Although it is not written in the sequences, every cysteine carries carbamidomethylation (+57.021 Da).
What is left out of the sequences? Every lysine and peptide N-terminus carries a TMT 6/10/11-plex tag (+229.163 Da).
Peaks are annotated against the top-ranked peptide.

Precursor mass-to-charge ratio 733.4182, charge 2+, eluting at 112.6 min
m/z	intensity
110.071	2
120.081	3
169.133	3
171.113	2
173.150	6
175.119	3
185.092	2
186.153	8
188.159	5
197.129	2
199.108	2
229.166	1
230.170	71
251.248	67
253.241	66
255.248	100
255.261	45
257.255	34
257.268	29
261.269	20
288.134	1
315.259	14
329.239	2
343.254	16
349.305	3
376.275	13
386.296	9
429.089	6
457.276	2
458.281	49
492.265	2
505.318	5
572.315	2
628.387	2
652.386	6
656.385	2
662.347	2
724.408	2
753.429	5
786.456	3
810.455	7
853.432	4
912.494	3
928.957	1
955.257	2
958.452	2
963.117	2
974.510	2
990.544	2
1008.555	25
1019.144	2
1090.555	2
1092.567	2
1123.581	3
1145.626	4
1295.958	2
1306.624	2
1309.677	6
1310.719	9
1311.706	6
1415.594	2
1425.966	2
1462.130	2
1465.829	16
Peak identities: 120.08 = immonium F; 230.17 = whole tag; 315.26 = a1; 343.25 = b1; 376.28 = y1; 458.28 = b2; 505.32 = y2; 628.39 = a4; 652.39 = y3; 656.39 = b4; 724.41 = parent-H2O++; 753.43 = y4; 810.46 = y5; 990.54 = y7-H2O; 1008.56 = y7; 1090.56 = b8; 1123.58 = y8; 1465.83 = parent
Peptide call: LDPTGTFEK - almost certain, 99%
PTMs: only the fixed ones
Chemical formula: C61[13C]8H110N12[15N]2O20
Precursor mass error: -0.8 ppm
From protein: 2,4-dienoyl-CoA reductase [(3E)-enoyl-CoA-producing], mitochondrial (A0A3Q2GQQ0)
Position in protein: 266-274
Protein's organism: Cyprinodon variegatus
Measured neutral mass: 1464.822 Da
Residues the ladder does not order: P3-T4

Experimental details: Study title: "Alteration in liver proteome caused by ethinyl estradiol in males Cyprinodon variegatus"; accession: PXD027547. Species: Cyprinodon variegatus. The proteins had been digested by trypsin. The mass spectrometer used for acquisition was LTQ Orbitrap Elite.